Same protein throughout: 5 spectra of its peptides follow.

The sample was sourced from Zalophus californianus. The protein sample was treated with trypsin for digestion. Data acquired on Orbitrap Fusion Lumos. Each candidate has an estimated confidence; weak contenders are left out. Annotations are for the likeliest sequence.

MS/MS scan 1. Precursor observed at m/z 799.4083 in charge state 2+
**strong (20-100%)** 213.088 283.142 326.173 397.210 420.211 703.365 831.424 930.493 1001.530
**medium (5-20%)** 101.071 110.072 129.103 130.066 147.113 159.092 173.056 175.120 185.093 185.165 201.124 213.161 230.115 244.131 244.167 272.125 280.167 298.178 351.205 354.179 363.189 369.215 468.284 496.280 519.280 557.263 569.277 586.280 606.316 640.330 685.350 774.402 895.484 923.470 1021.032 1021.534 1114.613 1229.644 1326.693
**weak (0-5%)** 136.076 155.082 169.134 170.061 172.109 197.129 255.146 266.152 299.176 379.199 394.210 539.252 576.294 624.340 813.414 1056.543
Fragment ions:
m/z 147.113: y1
m/z 363.189: y3
m/z 420.211: y4
m/z 519.280: y5
m/z 606.316: y6
m/z 703.365: y7
m/z 774.402: y8
m/z 831.424: y9
m/z 930.493: y10
m/z 1001.530: y11
m/z 1114.613: y12
m/z 1229.644: y13
m/z 1326.693: y14
m/z 173.056: b2
m/z 272.125: b3
m/z 129.103: y1-H2O
m/z 685.350: y7-H2O
m/z 813.414: y9-H2O
m/z 244.131: a3
m/z 169.134: VP-CO internal
m/z 185.093: PS internal
m/z 197.129: VP internal
m/z 213.088: PD internal
m/z 326.173: PDL internal
m/z 397.210: PDLA internal
m/z 496.280: PDLAV internal
m/z 557.263: PSVGSE internal
Best match: DGVPDLAVGAPSVGSEK (confidence 0.99)

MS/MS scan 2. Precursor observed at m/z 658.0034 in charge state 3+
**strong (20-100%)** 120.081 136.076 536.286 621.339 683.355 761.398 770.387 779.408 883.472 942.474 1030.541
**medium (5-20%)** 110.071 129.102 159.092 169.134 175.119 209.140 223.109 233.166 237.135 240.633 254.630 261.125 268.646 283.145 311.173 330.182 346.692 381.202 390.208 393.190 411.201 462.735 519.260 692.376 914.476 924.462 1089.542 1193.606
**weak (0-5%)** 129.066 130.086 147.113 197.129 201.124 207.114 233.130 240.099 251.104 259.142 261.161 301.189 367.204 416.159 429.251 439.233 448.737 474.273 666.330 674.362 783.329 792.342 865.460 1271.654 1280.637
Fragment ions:
m/z 175.119: y1
m/z 439.233: y3
m/z 536.286: y4
m/z 268.646: y4 2+
m/z 683.355: y5
m/z 770.387: y6
m/z 883.472: y7
m/z 1030.541: y8
m/z 1193.606: y9
m/z 1280.637: y10
m/z 237.135: b2
m/z 411.201: b4
m/z 254.630: b5 2+
m/z 621.339: b6
m/z 311.173: b6 2+
m/z 692.376: b7
m/z 346.692: b7 2+
m/z 779.408: b8
m/z 390.208: b8 2+
m/z 942.474: b9
m/z 1089.542: b10
m/z 259.142: y2-NH3
m/z 519.260: y4-NH3
m/z 666.330: y5-NH3
m/z 865.460: y7-H2O
m/z 393.190: b4-H2O
m/z 674.362: b7-H2O
m/z 761.398: b8-H2O
m/z 381.202: b8-H2O 2+
m/z 924.462: b9-H2O
m/z 462.735: b9-H2O 2+
m/z 1271.654: b12-H2O
m/z 209.140: a2
m/z 914.476: a9
m/z 201.124: LS internal
m/z 223.109: SY-CO internal
m/z 233.130: PY-CO internal
m/z 233.166: FL-CO internal
m/z 251.104: SY internal
m/z 261.125: PY internal
m/z 261.161: FL internal
m/z 110.071: imm H
m/z 120.081: imm F
m/z 136.076: imm Y
Best match: HVSSPLASYFLSFPYTR (confidence 0.99)

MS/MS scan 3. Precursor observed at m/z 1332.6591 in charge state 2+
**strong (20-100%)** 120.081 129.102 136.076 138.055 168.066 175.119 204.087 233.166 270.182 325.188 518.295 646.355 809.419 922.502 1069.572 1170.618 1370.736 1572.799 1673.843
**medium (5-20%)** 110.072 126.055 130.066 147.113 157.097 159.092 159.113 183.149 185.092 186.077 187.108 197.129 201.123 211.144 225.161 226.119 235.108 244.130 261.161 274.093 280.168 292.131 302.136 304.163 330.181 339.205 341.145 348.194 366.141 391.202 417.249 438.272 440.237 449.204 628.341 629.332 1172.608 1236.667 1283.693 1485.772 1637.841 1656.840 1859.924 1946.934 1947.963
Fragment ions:
m/z 175.119: y1
m/z 304.163: y2
m/z 518.295: y4
m/z 646.355: y5
m/z 809.419: y6
m/z 922.502: y7
m/z 1069.572: y8
m/z 1170.618: y9
m/z 1283.693: y10
m/z 1370.736: y11
m/z 1485.772: y12
m/z 1572.799: y13
m/z 1673.843: y14
m/z 1859.924: y15
m/z 157.097: b2
m/z 270.182: b3
m/z 417.249: b4
m/z 628.341: y5-H2O
m/z 629.332: y5-NH3
m/z 129.102: a2
m/z 159.113: SV-CO internal
m/z 187.108: SV internal
m/z 201.123: SL internal
m/z 233.166: LF-CO internal
m/z 235.108: FS internal
m/z 261.161: LF internal
m/z 292.131: YQ internal
m/z 302.136: SVD internal
m/z 330.181: LFS-H2O internal
m/z 348.194: LFS internal
m/z 449.204: FSVD internal
m/z 120.081: imm F
m/z 136.076: imm Y
m/z 159.092: imm W
Best match: GVLFSVDSWTSDSLTFLYQTLER (confidence 0.99)

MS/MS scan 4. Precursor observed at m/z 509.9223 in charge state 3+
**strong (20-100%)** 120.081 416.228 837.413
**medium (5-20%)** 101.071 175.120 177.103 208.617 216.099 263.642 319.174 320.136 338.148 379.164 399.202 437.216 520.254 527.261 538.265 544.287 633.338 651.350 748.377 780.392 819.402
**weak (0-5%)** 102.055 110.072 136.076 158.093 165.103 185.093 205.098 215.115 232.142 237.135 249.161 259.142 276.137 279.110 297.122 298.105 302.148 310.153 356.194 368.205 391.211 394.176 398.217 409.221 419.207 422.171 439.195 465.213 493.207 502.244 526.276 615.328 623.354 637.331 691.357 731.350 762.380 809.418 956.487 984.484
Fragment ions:
m/z 175.120: y1
m/z 232.142: y2
m/z 319.174: y3
m/z 416.228: y4
m/z 208.617: y4 2+
m/z 544.287: y5
m/z 691.357: y6
m/z 748.377: y7
m/z 338.148: b3
m/z 437.216: b4
m/z 538.265: b5
m/z 651.350: b6
m/z 780.392: b7
m/z 837.413: b8
m/z 419.207: b8 2+
m/z 984.484: b9
m/z 158.093: y1-NH3
m/z 215.115: y2-NH3
m/z 302.148: y3-NH3
m/z 398.217: y4-H2O
m/z 399.202: y4-NH3
m/z 526.276: y5-H2O
m/z 527.261: y5-NH3
m/z 263.642: y5-H2O 2+
m/z 731.350: y7-NH3
m/z 320.136: b3-H2O
m/z 520.254: b5-H2O
m/z 633.338: b6-H2O
m/z 762.380: b7-H2O
m/z 819.402: b8-H2O
m/z 102.055: a1
m/z 310.153: a3
m/z 409.221: a4
m/z 623.354: a6
m/z 809.418: a8
m/z 956.487: a9
m/z 177.103: GF-CO internal
m/z 185.093: PS internal
m/z 205.098: GF internal
m/z 237.135: HV internal
m/z 276.137: FQ internal
m/z 101.071: imm Q
m/z 110.072: imm H
m/z 120.081: imm F
Best match: EAHVTLEGFQPSGR (confidence 0.99)

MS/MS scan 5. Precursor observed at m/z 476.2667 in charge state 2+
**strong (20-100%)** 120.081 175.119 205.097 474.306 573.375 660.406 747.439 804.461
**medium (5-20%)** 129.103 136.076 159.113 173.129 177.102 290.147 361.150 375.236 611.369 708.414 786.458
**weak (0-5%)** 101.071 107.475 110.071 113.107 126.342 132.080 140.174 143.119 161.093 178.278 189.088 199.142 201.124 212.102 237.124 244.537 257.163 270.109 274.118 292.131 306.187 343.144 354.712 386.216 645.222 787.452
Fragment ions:
m/z 175.119: y1
m/z 375.236: y3
m/z 474.306: y4
m/z 573.375: y5
m/z 660.406: y6
m/z 747.439: y7
m/z 804.461: y8
m/z 205.097: b2
m/z 292.131: b3
m/z 257.163: y2-NH3
m/z 274.118: b3-H2O
m/z 361.150: b4-H2O
m/z 177.102: a2
m/z 173.129: VT-CO internal
m/z 201.124: VT internal
m/z 120.081: imm F
Best match: FGSSVVTVR (confidence 0.99)

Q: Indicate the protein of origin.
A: Phosphatidylinositol-glycan-specific phospholipase D (GPLD1, A0A6J2DMD4).

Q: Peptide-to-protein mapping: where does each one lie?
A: GVLFSVDSWTSDSLTFLYQTLER (329-351), HVSSPLASYFLSFPYTR (367-383), EAHVTLEGFQPSGR (439-452), DGVPDLAVGAPSVGSEK (465-481), FGSSVVTVR (803-811).

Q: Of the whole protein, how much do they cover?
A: They cover 80 of 843 residues (9%).